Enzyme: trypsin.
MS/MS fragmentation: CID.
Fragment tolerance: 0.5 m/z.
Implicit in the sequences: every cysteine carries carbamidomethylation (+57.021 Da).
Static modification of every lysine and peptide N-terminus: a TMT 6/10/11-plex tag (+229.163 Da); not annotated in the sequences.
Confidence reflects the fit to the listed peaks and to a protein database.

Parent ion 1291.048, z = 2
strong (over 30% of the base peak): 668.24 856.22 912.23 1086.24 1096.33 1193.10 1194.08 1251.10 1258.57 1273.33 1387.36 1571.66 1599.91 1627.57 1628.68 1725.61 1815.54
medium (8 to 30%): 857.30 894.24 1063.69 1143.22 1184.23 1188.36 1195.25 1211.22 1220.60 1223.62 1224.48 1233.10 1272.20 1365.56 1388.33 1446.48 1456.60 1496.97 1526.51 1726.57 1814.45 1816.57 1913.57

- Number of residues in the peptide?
  The peptide is 18 residues long.

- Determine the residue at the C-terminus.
  Lysine (K)

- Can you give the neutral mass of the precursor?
  Subtract 1.00728 from the m/z and multiply the result by 2: 2580.081 Da.

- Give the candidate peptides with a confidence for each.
  1) QPSQADTGEEDS[+79.9663]DEDYEK (secure, 98%)

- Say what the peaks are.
  668.24 y_3 | 856.22 b_6 | 857.30 b_6 M+1 | 894.24 y_5-H2O | 912.23 y_5 | 1063.69 y_16++ | 1096.33 y_7-H3PO4 | 1143.22 b_9 | 1211.22 y_8-H3PO4 | 1387.36 b_11 | 1388.33 b_11 M+1 | 1456.60 b_12-H3PO4 | 1526.51 y_11-H3PO4 | 1627.57 y_12-H3PO4 | 1628.68 y_12-H3PO4 M+1 | 1725.61 y_12 | 1726.57 y_12 M+1 | 1815.54 b_15-H3PO4 | 1816.57 b_15-H3PO4 M+1 | 1913.57 b_15

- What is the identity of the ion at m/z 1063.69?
  The peak at m/z 1063.69 comes from y_16++, that is, the last 16 residues (SQADTGEEDSDEDYEK), charge 2+.

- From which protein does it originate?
  SH3 domain-binding protein 2 (Sh3bp2, Q06649), residues 431 to 448.

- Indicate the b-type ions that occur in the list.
  b6, b9, b11 and b15.